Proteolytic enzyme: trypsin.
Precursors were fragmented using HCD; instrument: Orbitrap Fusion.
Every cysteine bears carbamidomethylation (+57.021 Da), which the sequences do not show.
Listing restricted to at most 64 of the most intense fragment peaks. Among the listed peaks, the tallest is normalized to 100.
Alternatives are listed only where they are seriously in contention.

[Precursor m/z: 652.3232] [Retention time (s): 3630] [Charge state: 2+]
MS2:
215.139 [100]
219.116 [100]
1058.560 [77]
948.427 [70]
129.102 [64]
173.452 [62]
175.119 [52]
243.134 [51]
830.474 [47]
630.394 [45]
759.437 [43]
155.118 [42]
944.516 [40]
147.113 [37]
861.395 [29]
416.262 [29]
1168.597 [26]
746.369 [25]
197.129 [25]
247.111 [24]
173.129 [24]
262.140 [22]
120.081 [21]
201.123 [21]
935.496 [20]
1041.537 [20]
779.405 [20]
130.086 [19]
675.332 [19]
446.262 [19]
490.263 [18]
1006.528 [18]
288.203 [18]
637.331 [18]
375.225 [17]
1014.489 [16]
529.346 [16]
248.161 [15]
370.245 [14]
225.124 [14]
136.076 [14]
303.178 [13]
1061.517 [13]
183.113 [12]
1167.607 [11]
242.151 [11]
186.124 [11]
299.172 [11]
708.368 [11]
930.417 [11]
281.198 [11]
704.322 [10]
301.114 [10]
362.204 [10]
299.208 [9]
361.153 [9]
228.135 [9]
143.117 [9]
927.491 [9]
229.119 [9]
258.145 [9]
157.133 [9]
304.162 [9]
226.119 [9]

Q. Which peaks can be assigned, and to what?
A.
- 147.113: y1 +K
- 262.140: y2 +D
- 375.225: y3 +I
- 446.262: y4 +A
- 675.332: y6 +ND
- 746.369: y7 +A
- 861.395: y8 +N(+0.98)
- 948.427: y9 +S
- 1061.517: y10 +I
- 243.134: b2 +EL
- 129.102: y1-H2O
- 130.086: y1-NH3
- 930.417: y9-H2O
- 225.124: b2-H2O
- 215.139: a2
- 301.114: internal-N(+0.98)AN

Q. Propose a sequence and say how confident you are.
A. ELISN(+0.98)ANDAIDK, 99%

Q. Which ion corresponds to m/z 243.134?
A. For m/z 243.134, the assignment is b2: the first 2 residues (EL), charge 1+.

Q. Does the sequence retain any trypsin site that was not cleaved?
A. None present.